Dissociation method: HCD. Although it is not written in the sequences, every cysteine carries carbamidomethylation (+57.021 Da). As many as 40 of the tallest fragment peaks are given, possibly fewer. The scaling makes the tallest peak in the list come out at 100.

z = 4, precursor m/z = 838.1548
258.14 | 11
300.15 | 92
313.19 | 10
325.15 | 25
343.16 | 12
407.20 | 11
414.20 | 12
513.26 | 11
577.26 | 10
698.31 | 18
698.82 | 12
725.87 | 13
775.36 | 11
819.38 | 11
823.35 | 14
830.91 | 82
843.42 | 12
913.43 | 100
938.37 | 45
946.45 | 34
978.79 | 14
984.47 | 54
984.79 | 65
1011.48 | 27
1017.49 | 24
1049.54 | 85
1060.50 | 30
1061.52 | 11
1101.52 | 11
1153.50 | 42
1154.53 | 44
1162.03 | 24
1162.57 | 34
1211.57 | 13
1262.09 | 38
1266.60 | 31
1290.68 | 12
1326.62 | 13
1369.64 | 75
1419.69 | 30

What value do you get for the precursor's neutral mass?
Taking the proton mass 1.00728 off the m/z and then multiplying by 4 gives 3348.590 Da.

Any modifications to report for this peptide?
No.

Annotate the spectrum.
407.20: y3+ +MEK, 823.35: y7+, 938.37: y8+ +D, 1153.50: y10+ +SK, 577.26: y10++, 1266.60: y11+ +L, 698.31: y12++ +E, 819.38: y14++ +LE, 1011.48: y17++ +RLD, 1162.03: y20++ +DAD, 1211.57: y21++ +V, 1262.09: y22++ +T, 1369.64: y24++ +SQ, 913.43: y24+++, 946.45: y25+++ +V, 984.47: y26+++ +N, 1017.49: y27+++ +V, 1060.50: y28+++ +E, 300.15: b3+ +VAE, 513.26: b5+ +VN, 258.14: y2-H2O+, 313.19: int VNV, 325.15: int EVN-H2O, 343.16: int EVN, 414.20: int AEVN

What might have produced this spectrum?
VAEVNVSQTVDADRLDLEELSKDEASEMEK
Est. probability: 99%

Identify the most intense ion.
The m/z 913.43 peak is y24+++, meaning the last 24 residues (SQTVDADRLDLEELSKDEASEMEK), charge 3+.

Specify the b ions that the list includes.
b3 and b5.

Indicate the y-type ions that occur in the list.
y3, y7, y8, y10, y11, y12, y14, y17, y20, y21, y22, y24, y25, y26, y27 and y28.

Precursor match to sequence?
+0.7 ppm, based on a calculated m/z of 838.1542.